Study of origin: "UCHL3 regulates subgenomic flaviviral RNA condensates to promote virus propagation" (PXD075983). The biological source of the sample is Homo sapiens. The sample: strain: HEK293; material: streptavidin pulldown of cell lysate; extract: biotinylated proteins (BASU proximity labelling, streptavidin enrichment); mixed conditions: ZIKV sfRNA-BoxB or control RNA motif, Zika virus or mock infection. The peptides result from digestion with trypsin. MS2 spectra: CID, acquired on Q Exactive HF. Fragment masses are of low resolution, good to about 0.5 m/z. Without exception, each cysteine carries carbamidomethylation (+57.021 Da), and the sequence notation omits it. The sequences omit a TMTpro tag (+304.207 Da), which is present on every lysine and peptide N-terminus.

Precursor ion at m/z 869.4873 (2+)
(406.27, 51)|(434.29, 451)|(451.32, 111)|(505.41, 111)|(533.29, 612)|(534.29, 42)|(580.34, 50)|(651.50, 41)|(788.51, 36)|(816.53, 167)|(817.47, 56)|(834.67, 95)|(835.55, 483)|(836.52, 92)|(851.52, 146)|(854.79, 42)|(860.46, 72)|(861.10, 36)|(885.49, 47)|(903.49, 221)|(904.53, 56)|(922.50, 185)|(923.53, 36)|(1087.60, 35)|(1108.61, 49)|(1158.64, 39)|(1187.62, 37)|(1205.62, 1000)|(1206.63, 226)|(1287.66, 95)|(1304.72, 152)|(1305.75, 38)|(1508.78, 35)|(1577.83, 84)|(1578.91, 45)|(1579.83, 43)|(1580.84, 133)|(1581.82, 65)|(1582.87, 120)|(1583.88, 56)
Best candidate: EVPWSPSAEK
Estimated confidence: 0.99
Modifications: only the fixed ones
Chemical formula: C67[13C]14H126N14[15N]4O23
Theoretical neutral mass: 1736.9594 Da
Intensity explained: 82%
Bond coverage: 8 of 9
Protein: Protein PRRC2B (PRRC2B, Q5JSZ5)
Position in protein: 552-561
Protein's organism: Homo sapiens
Explained peaks:
(406.27, 51) a1|(434.29, 451) b1|(451.32, 111) y1|(505.41, 111) a2|(533.29, 612) b2|(534.29, 42) b2 13C|(580.34, 50) y2|(651.50, 41) y3|(788.51, 36) a4|(816.53, 167) b4|(817.47, 56) ?|(834.67, 95) ?|(835.55, 483) y5|(836.52, 92) y5 13C|(851.52, 146) ?|(854.79, 42) ?|(860.46, 72) prec-H2O^2|(861.10, 36) ?|(885.49, 47) b5-H2O|(903.49, 221) b5|(904.53, 56) ?|(922.50, 185) y6|(923.53, 36) y6 13C|(1087.60, 35) b7|(1108.61, 49) y7|(1158.64, 39) b8|(1187.62, 37) y8-H2O|(1205.62, 1000) y8|(1206.63, 226) y8 13C|(1287.66, 95) b9|(1304.72, 152) y9|(1305.75, 38) y9 13C|(1508.78, 35) ?|(1577.83, 84) ?|(1578.91, 45) ?|(1579.83, 43) ?|(1580.84, 133) ?|(1581.82, 65) ?|(1582.87, 120) ?|(1583.88, 56) ?